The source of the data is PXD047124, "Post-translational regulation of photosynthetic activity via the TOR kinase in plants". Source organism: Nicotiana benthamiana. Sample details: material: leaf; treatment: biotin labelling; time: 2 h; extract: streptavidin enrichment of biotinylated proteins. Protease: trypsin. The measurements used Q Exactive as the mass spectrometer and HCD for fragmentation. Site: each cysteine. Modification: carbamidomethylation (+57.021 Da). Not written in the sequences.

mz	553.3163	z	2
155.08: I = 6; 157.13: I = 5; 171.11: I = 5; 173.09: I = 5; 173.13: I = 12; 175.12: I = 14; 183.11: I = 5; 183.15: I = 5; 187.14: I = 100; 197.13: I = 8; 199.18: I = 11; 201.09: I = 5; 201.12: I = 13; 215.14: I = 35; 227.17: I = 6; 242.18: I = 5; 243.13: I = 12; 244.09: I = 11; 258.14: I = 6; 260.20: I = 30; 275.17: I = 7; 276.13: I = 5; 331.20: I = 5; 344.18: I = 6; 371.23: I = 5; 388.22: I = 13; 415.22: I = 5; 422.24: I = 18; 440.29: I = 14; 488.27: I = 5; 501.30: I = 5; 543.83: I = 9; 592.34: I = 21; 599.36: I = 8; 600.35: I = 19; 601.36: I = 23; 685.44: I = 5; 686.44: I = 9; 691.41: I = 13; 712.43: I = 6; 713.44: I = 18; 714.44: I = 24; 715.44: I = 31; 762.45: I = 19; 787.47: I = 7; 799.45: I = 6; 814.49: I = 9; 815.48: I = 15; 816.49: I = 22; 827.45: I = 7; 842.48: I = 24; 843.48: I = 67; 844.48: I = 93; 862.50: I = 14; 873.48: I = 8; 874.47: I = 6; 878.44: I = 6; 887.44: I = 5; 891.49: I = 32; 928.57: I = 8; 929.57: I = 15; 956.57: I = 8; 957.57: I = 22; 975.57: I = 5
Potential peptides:
- TLEAVGIFQK, 99%
PTMs: none; Precursor mass error: +0.1 ppm; Share of listed intensity explained: 29%; Backbone bonds with an ion: 6 of 9; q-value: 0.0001; Order taken from the database: T1-L2, G6-I7, Q9-K10
What each peak is:
155.08: I = 6 "?"; 157.13: I = 5 "?"; 171.11: I = 5 "?"; 173.09: I = 5 "?"; 173.13: I = 12 "?"; 175.12: I = 14 "?"; 183.11: I = 5 "?"; 183.15: I = 5 "?"; 187.14: I = 100 "a(2)"; 197.13: I = 8 "b(2)-H2O"; 199.18: I = 11 "?"; 201.09: I = 5 "?"; 201.12: I = 13 "?"; 215.14: I = 35 "b(2)"; 227.17: I = 6 "?"; 242.18: I = 5 "?"; 243.13: I = 12 "?"; 244.09: I = 11 "?"; 258.14: I = 6 "y(2)-NH3"; 260.20: I = 30 "?"; 275.17: I = 7 "y(2)"; 276.13: I = 5 "?"; 331.20: I = 5 "?"; 344.18: I = 6 "b(3)"; 371.23: I = 5 "?"; 388.22: I = 13 "?"; 415.22: I = 5 "b(4)"; 422.24: I = 18 "y(3)"; 440.29: I = 14 "?"; 488.27: I = 5 "?"; 501.30: I = 5 "?"; 543.83: I = 9 "?"; 592.34: I = 21 "y(5)"; 599.36: I = 8 "?"; 600.35: I = 19 "?"; 601.36: I = 23 "?"; 685.44: I = 5 "?"; 686.44: I = 9 "?"; 691.41: I = 13 "y(6)"; 712.43: I = 6 "?"; 713.44: I = 18 "?"; 714.44: I = 24 "?"; 715.44: I = 31 "?"; 762.45: I = 19 "y(7)"; 787.47: I = 7 "?"; 799.45: I = 6 "?"; 814.49: I = 9 "?"; 815.48: I = 15 "?"; 816.49: I = 22 "?"; 827.45: I = 7 "?"; 842.48: I = 24 "?"; 843.48: I = 67 "?"; 844.48: I = 93 "?"; 862.50: I = 14 "?"; 873.48: I = 8 "y(8)-H2O"; 874.47: I = 6 "y(8)-NH3"; 878.44: I = 6 "?"; 887.44: I = 5 "?"; 891.49: I = 32 "y(8)"; 928.57: I = 8 "?"; 929.57: I = 15 "?"; 956.57: I = 8 "?"; 957.57: I = 22 "?"; 975.57: I = 5 "?"